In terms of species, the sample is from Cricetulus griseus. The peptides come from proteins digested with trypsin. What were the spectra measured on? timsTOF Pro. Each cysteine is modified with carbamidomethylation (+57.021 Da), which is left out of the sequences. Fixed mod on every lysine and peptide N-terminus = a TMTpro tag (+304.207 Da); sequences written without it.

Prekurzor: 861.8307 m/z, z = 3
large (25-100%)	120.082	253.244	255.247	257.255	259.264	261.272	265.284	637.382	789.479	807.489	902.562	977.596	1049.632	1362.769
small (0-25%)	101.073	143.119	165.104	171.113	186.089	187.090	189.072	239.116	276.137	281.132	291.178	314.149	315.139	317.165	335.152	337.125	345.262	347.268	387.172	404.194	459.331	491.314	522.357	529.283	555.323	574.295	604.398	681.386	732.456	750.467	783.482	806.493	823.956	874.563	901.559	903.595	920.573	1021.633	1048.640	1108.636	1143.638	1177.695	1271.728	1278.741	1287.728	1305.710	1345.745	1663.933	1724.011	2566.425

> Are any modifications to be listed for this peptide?
No, none to report.

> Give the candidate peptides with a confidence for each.
- SVIQGLFQQGLMGIGIDAK [firm]

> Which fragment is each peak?
522.357 is y(2), 637.382 is y(3), 750.467 is y(4), 807.489 is y(5), 920.573 is y(6), 977.596 is y(7), 1108.636 is y(8), 1278.741 is y(10), 491.314 is b(2), 604.398 is b(3), 732.456 is b(4), 789.479 is b(5), 902.562 is b(6), 1049.632 is b(7), 1177.695 is b(8), 1362.769 is b(10), 1287.728 is b(9)-H2O, 1345.745 is b(10)-NH3, 874.563 is a(6), 1021.633 is a(7), 143.119 is internal GL-CO, 171.113 is internal GL, 186.089 is internal QG, 404.194 is internal FQQ, 120.082 is Imm-F, 187.090 is internal QG 13C

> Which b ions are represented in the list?
b2, b3, b4, b5, b6, b7, b8 and b10.

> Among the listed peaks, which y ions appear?
y2, y3, y4, y5, y6, y7, y8 and y10.

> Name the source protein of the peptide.
Short/branched chain specific acyl-CoA dehydrogenase, mitochondrial (Acadsb, A0A061IBC7), residues 92 to 110; number of other genes with the same peptide: 2.